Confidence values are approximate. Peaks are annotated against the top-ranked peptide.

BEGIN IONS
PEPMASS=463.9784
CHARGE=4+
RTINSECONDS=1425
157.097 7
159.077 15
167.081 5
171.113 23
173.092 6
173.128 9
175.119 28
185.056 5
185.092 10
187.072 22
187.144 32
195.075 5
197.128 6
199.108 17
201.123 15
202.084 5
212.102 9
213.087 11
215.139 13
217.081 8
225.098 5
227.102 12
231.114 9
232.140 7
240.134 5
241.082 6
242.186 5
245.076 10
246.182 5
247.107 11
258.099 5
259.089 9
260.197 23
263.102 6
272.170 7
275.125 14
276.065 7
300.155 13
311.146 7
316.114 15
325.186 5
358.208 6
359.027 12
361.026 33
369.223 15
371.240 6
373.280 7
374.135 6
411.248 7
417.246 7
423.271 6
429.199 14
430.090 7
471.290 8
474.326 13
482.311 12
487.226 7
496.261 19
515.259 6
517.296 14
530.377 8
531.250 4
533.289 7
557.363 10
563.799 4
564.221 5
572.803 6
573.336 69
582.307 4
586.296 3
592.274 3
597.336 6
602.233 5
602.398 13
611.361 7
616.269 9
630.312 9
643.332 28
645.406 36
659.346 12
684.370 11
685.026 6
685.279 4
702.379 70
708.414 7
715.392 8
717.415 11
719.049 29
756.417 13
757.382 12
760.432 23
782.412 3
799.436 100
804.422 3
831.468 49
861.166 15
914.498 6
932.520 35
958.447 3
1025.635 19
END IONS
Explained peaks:
m/z 246.182: y2
m/z 530.377: y4
m/z 645.406: y5
m/z 760.432: y6
m/z 831.468: y7
m/z 932.520: y8
m/z 171.113: b2
m/z 300.155: b3
m/z 429.199: b4
m/z 914.498: y8-H2O
m/z 572.803: y10-H2O++
m/z 630.312: y11-H2O++
Peptide: LGEEFDETTADDRKVK
Probability: 0.99
PTMs: none
Calculated monoisotopic mass: 1851.8850 Da
Precursor error: -0.3 ppm
Bonds covered: 9 of 15
Order not shown by the fragments: L1-G2, F5-T8, R13-K14, V15-K16
Likely also present: GKATISNDGATILK/3 at m/z 463.60, with y2 260.197, b4 358.208, y3 373.280, b5 471.290, y4 474.326, y7 717.415

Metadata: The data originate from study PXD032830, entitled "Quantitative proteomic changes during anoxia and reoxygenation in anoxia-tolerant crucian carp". Sample conditions: organism: Carassius carassius. Digestion of the proteins employed trypsin. MS instrument: Q Exactive.